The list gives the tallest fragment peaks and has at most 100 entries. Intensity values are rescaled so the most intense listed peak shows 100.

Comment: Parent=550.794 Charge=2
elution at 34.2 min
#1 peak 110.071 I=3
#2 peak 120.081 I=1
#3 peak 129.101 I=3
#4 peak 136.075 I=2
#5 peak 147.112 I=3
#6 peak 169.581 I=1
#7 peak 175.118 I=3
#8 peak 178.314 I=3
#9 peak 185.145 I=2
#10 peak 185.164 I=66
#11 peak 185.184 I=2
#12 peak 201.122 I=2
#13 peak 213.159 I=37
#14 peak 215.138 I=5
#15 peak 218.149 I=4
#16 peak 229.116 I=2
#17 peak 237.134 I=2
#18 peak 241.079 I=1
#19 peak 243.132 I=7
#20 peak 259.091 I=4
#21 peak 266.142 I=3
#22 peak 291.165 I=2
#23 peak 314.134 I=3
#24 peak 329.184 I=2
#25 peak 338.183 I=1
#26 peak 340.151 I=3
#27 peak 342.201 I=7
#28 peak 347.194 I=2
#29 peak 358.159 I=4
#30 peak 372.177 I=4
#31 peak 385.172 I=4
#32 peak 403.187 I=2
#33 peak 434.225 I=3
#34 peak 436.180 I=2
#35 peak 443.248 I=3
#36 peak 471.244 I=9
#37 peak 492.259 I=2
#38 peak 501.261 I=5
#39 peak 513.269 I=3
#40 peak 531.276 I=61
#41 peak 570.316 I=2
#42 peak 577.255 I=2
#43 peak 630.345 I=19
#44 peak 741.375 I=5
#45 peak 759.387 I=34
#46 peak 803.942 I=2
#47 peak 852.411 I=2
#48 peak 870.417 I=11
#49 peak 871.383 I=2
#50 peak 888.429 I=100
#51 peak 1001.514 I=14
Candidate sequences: {"VLEEVPSEAK": "confident"}
Formula: C48H81N11O18 | Theoretical neutral mass: 1099.5761 Da | Bond coverage: 9 of 9 | Taxon: Rhodotorula toruloides | Observed mass: 1099.573 Da
Explained peaks:
- 129.101: y1-H2O
- 147.112: y1
- 185.164: a2
- 201.122: y2-NH3
- 213.159: b2
- 215.138: internal LE-CO
- 218.149: y2
- 229.116: internal EV
- 243.132: internal LE
- 259.091: internal EE
- 266.142: y5^2
- 314.134: internal PSE
- 329.184: y3-H2O
- 340.151: internal EEV-H2O
- 342.201: b3
- 347.194: y3
- 358.159: internal EEV
- 372.177: internal LEE
- 385.172: internal PSEA
- 434.225: y4
- 443.248: a4
- 471.244: b4
- 492.259: y9-H2O^2
- 501.261: y9^2
- 513.269: y5-H2O
- 531.276: y5
- 570.316: b5
- 630.345: y6
- 741.375: y7-H2O
- 759.387: y7
- 870.417: y8-H2O
- 888.429: y8
- 1001.514: y9

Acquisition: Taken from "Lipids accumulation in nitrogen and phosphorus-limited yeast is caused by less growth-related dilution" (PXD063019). Species in the dataset: Yarrowia lipolytica and Rhodotorula toruloides. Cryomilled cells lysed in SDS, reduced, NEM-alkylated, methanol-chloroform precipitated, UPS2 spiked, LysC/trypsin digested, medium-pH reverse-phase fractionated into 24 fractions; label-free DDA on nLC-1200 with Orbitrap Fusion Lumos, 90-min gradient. The sample: strain: IFO0880; material: cells; method: label-free data-dependent acquisition, Orbitrap Fusion Lumos. The enzyme used for digestion was trypsin. Fragmentation used: HCD.